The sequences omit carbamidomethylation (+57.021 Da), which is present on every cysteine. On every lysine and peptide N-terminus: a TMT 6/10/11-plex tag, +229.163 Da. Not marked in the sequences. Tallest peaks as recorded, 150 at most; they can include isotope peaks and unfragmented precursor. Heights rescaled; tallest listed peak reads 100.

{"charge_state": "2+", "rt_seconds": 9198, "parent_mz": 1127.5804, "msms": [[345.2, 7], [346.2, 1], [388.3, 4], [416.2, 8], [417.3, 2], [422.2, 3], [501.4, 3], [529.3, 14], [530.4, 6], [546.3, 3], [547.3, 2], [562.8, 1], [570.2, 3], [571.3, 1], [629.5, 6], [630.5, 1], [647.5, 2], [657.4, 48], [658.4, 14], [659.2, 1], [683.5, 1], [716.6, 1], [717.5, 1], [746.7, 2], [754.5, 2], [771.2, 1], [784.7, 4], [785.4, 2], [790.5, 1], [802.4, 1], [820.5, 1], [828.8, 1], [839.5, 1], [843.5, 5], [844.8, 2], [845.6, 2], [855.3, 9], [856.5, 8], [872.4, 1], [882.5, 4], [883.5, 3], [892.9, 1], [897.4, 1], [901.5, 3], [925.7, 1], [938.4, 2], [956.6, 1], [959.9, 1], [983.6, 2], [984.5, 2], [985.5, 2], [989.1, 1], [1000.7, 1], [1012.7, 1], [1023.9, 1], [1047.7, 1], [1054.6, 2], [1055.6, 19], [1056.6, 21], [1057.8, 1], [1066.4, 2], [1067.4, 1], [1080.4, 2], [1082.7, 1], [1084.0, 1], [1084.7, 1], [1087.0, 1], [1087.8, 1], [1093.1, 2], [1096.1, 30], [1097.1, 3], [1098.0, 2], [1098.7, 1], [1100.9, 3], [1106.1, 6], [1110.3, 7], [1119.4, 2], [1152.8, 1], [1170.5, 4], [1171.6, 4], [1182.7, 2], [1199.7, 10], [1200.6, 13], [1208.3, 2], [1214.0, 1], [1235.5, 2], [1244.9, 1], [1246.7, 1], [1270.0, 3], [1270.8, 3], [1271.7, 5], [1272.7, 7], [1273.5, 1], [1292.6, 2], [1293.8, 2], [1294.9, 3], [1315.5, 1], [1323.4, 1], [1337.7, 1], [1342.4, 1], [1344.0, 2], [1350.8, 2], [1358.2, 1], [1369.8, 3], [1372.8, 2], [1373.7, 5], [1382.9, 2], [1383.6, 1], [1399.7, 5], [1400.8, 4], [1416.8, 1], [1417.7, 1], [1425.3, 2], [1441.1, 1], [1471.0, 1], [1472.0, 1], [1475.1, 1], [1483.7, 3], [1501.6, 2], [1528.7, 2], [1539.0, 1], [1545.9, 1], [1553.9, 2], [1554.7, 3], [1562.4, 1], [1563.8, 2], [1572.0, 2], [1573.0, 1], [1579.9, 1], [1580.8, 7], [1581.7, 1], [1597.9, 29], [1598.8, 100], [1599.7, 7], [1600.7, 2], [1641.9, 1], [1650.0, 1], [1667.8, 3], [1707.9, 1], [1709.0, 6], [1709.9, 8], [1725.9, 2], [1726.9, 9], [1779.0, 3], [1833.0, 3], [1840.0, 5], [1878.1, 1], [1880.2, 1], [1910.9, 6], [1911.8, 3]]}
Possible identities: {"DALQPQTTDAEATIFFTR": "99%"}
Modifications: only the fixed ones
Chemical formula: C97[13C]4H157N24[15N]O33
Precursor error: -0.8 ppm
Matched intensity: 39%
Backbone bonds with an ion: 10 of 17
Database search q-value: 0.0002
Species: Homo sapiens
Observed mass: 2253.146 Da
Order not shown by the fragments: P5-Q6, A10-E11, A12-I14, F15-R18
Marked peaks:
345.2,b1
388.3,a2
416.2,b2
417.3,b2 M+1
501.4,a3
529.3,b3
530.4,b3 M+1
570.2,y4
571.3,y4 M+1
629.5,a4
657.4,b4
658.4,b4 M+1
855.3,y7
882.5,b6
883.5,b6 M+1
983.6,b7
1055.6,y9
1056.6,a8
1170.5,y10
1182.7,b9-NH3
1199.7,b9
1271.7,y11
1372.8,y12
1399.7,b11
1400.8,b11 M+1
1483.7,y13-NH3
1553.9,b13-H2O
1554.7,b13-NH3
1580.8,y14-NH3
1581.7,y14-NH3 M+1
1597.9,y14
1725.9,y15

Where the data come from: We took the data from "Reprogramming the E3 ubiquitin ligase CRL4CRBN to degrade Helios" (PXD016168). The sample was prepared from Homo sapiens. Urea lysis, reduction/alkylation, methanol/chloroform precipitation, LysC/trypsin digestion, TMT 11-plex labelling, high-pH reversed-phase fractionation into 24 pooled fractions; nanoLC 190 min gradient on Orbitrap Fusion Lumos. Recorded for this sample: run type: fraction series; strain: Jurkat; material: cells; health: T-cell acute lymphoblastic leukemia cell line; time: 4 hours; tmt channels: vehicle (DMSO) x3, ALV1 1 µM, ALV2 1 µM; fraction: 23. The proteins underwent trypsin digestion. Instrument = Orbitrap Fusion Lumos; fragmentation = CID. Fragment tolerance: 0.5 m/z.